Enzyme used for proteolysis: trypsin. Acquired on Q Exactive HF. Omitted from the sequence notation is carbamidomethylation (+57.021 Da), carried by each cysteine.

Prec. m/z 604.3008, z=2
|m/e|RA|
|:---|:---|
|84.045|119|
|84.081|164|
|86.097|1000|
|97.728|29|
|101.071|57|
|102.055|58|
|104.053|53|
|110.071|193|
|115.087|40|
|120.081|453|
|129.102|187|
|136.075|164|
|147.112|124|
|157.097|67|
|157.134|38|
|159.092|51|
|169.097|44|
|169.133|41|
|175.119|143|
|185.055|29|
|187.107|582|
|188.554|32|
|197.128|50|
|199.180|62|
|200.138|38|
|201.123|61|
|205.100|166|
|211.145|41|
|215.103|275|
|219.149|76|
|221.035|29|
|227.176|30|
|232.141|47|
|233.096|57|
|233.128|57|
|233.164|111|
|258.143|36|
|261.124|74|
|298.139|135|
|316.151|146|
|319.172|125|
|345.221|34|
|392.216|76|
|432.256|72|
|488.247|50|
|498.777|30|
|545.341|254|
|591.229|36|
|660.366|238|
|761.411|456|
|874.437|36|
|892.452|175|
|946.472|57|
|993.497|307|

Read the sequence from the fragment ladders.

Converting the precursor at m/z 604.3008 (2+) to neutral mass gives 1206.587 Da.

y series read C-terminus first; origin at water plus a proton (19.018):
y1 175.119: +156.101 = R
y2 232.141: +57.022 = G
y3 319.172: +87.031 = S
y4 432.256: +113.084 = L/I
y5 545.341: +113.085 = L/I
y6 660.366: +115.025 = D
y7 761.411: +101.045 = T
y8 892.452: +131.041 = M
y9 993.497: +101.045 = T
MH+ minus the last y ion: 214.10 = maybe D + V; order not shown

b series | from N-terminus | start H+ (1.007):
b2 215.103: +214.096 = maybe D + V; order not shown
b3 316.151: +101.048 = T

Combined: {214.096}TMTDLLSGR. These steps give only the mass of each gap. L stands for leucine or isoleucine, which have the same mass.

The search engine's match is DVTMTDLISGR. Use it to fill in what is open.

The gap of 214.096 is DV, calculated 214.095.
Whole peptide: calculated 1206.591 Da, measured 1206.587.

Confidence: firm
Interpreted peaks: 86.097: imm. L/I, 187.107: a2, 761.411: y7, 993.497: y9, 215.103: b2, 545.341: y5, 660.366: y6, 892.452: y8, 205.100: int(TM-CO), 316.151: b3, 175.119: y1, 298.139: b3-H2O, 319.172: y3, 432.256: y4, 199.180: int(LI-CO), 201.123: int(VT), 233.096: int(TM), 104.053: imm. M, 488.247: y9-H2O^2, 232.141: y2, 874.437: y8-H2O, 258.143: int(ISG), 227.176: int(LI)